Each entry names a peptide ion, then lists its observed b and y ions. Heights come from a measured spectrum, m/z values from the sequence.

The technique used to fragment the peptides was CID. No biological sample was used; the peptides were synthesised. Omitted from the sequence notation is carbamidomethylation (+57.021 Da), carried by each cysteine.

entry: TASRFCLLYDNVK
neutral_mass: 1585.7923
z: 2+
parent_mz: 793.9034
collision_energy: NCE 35
mz: [246.181, 260.124, 360.224, 362.166, 376.203, 416.225, 418.708, 475.250, 475.251, 512.760, 556.781, 563.294, 586.294, 614.295, 638.314, 671.316, 707.861, 720.851, 723.324, 743.380, 751.398, 836.408, 864.483, 949.492, 1024.513, 1112.556, 1171.582, 1227.583, 1327.683, 1341.626, 1414.715, 1440.694]
intensity: [10, 1, 38, 4, 2, 8, 3, 30, 30, 1, 9, 5, 5, 8, 45, 17, 18, 22, 22, 5, 21, 27, 11, 88, 6, 45, 13, 100, 1, 34, 5, 42]
ion: ["y2", "b3", "y3", "b6^2", "y6^2", "b4", "b7^2", "b8^2", "y4", "y8^2", "b9^2", "b5", "y9^2", "b10^2", "y5", "b11^2", "y11^2", "b12^2", "b6", "y12^2", "y6", "b7", "y7", "b8", "y8", "b9", "y9", "b10", "y10", "b11", "y11", "b12"]

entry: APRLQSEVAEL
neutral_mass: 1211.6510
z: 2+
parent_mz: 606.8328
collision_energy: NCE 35
mz: [261.145, 283.674, 325.198, 327.190, 332.182, 391.711, 431.250, 438.282, 441.246, 476.764, 541.285, 560.293, 566.341, 571.314, 647.325, 653.373, 775.383, 782.416, 881.484, 888.467, 952.521, 1044.568, 1081.564, 1141.621]
intensity: [3, 1, 1, 1, 4, 1, 3, 1, 8, 12, 100, 1, 7, 1, 2, 2, 1, 9, 24, 1, 24, 1, 3, 1]
ion: ["y2", "b5^2", "b3", "b6^2", "y3", "b7^2", "y4", "b4", "b8^2", "b9^2", "b10^2", "y5", "b5", "y10^2", "y6", "b6", "y7", "b7", "b8", "y8", "b9", "y9", "b10", "y10"]

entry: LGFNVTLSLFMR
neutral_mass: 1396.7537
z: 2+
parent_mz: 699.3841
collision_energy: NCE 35
mz: [306.159, 318.181, 432.224, 434.241, 453.228, 483.776, 531.293, 566.312, 614.331, 632.340, 642.842, 653.344, 745.424, 766.428, 832.456, 867.476, 945.540, 966.544, 1080.587, 1092.609, 1223.649, 1227.655, 1284.677]
intensity: [11, 4, 16, 1, 57, 5, 31, 47, 69, 33, 28, 97, 21, 30, 26, 100, 23, 25, 13, 13, 11, 8, 2]
ion: ["y2", "b3", "b4", "y7^2", "y3", "y8^2", "b5", "y4", "y10^2", "b6", "y11^2", "y5", "b7", "y6", "b8", "y7", "b9", "y8", "y9", "b10", "b11", "y10", "y11"]

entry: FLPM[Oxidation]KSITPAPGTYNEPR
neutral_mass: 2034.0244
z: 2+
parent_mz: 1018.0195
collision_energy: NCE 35
mz: [358.213, 401.214, 505.248, 515.257, 516.283, 551.270, 600.328, 601.794, 633.343, 658.336, 678.321, 679.363, 701.852, 720.375, 760.895, 765.899, 779.368, 833.459, 836.390, 839.417, 882.437, 887.943, 930.964, 933.442, 934.507, 944.485, 1004.480, 1031.559, 1101.532, 1102.597, 1199.649, 1202.580, 1256.671, 1315.664, 1357.718, 1402.696, 1520.782, 1530.791, 1634.825, 1677.827, 1763.867, 1774.879, 1860.920]
intensity: [1, 1, 1, 1, 1, 1, 1, 1, 1, 1, 2, 1, 1, 2, 1, 3, 1, 7, 1, 1, 1, 100, 1, 22, 18, 2, 2, 1, 52, 26, 1, 32, 1, 8, 1, 21, 1, 2, 1, 1, 6, 1, 1]
ion: ["b3", "y3", "b4", "y4", "b9^2", "y10^2", "b11^2", "y11^2", "b5", "y12^2", "y5", "b13^2", "y13^2", "b6", "b14^2", "y14^2", "y6", "b7", "y7", "y15^2", "b16^2", "y16^2", "b17^2", "y8", "b8", "y17^2", "y9", "b9", "y10", "b10", "b11", "y11", "b12", "y12", "b13", "y13", "b14", "y14", "b15", "y15", "b16", "y16", "b17"]